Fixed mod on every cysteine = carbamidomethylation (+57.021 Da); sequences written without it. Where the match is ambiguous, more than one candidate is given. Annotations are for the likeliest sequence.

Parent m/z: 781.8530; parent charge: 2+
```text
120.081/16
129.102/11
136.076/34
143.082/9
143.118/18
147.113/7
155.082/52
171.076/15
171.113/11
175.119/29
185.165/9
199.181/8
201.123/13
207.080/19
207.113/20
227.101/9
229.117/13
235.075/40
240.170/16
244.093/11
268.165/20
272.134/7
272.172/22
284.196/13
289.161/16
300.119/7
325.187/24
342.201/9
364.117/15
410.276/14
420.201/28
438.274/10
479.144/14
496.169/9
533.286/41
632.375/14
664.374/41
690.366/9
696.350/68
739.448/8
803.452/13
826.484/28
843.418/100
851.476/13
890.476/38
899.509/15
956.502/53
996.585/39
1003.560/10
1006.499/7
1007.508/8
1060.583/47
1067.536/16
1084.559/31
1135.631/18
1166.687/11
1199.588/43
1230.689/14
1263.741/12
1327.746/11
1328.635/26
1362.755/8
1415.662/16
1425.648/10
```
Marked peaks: 120.081 F immonium, 136.076 Y immonium, 171.076 b2-CH4SO, 175.119 y1, 207.080 a2, 235.075 b2, 244.093 int(DQ), 272.134 y2-NH3, 289.161 y2, 300.119 b3-CH4SO, 364.117 b3, 420.201 y3, 479.144 b4, 533.286 y4, 696.350 y5, 843.418 y6, 956.502 y7, 1067.536 y8-NH3, 1084.559 y8, 1199.588 y9, 1328.635 y10, 1415.662 y11
Best hit: M[+15.9949]SEDQLFYLMNR
Match probability: 99%
PTMs: oxidation on M1 | Molecular formula: C67H103N17O22S2 | Precursor mass error: +0.6 ppm | Bonds covered: 11 of 11

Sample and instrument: Sample details: organism: Metallosphaera javensis; material: whole cells; treatment: none (host monoculture). The digestion used trypsin. Instrument used: Orbitrap Exploris 480. Fragmentation used: HCD.